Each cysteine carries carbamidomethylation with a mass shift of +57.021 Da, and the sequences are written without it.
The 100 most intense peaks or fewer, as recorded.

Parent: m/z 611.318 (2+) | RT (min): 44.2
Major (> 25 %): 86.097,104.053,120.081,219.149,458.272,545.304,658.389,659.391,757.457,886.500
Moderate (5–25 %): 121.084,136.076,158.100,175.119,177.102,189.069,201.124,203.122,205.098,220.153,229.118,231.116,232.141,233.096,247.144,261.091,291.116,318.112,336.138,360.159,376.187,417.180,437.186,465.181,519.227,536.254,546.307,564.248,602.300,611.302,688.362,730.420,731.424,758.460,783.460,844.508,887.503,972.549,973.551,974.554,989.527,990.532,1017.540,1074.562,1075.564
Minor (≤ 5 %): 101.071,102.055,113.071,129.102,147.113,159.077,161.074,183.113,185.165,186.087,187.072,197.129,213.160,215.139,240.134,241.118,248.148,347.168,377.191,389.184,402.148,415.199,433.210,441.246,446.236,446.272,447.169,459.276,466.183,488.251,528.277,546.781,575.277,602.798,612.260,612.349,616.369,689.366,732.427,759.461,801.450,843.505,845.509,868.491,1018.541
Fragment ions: imm. L/I 86.10, imm. E 102.06, imm. M 104.05, imm. F 120.08, imm. F M+1 121.08, internal-GM-28 161.07, y1 175.12, a2 177.10, internal-IS-18 183.11, internal-VI-28 185.17, internal-GM 189.07, internal-IS 201.12, b2 205.10, internal-VI 213.16, internal-EV 229.12, internal-ME-28 233.10, internal-ME 261.09, internal-GME 318.11, b3 336.14, internal-MEV 360.16, internal-GMEV 417.18, a4 437.19, y4-17 441.25, b4-18 447.17, y4 458.27, y4 M+1 459.28, b4 465.18, b4 M+1 466.18, y5-17 528.28, a5 536.25, y5 545.30, y5 M+1 546.31, b5 564.25, y6 658.39, y6 M+1 659.39, y7 757.46, y7 M+1 758.46, y7 M+2 759.46, y8-18 868.49, y8 886.50, y8 M+1 887.50, y9 1017.54, y9 M+1 1018.54, y10 1074.56, y10 M+1 1075.56
Interpretation: FGMEVISPSVR - 0.99
PTMs: none; Matched intensity: 69%; Bond coverage: 8 of 10; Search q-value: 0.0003; Species: Synechocystis sp.; Neutral mass: 1220.621 Da
Probably co-isolated: FVELGQVSAIR/2 at m/z 609.85, with b2 247.14, b3 376.19, y4 446.27, y7 730.42, y8 843.51, y9 972.55

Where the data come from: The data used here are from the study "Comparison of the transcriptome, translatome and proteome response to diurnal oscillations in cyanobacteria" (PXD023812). This one is from Synechocystis sp. PCC 6803 substr. GT-I. Sample details: strain: PCC 6803 substrain GT-I; material: cells; medium: BG-11; setting: turbidostat photobioreactor, artificial day-night light regime, 7% CO2. Protease for the digest: trypsin. Acquisition details: instrument Q Exactive HF, fragmentation HCD.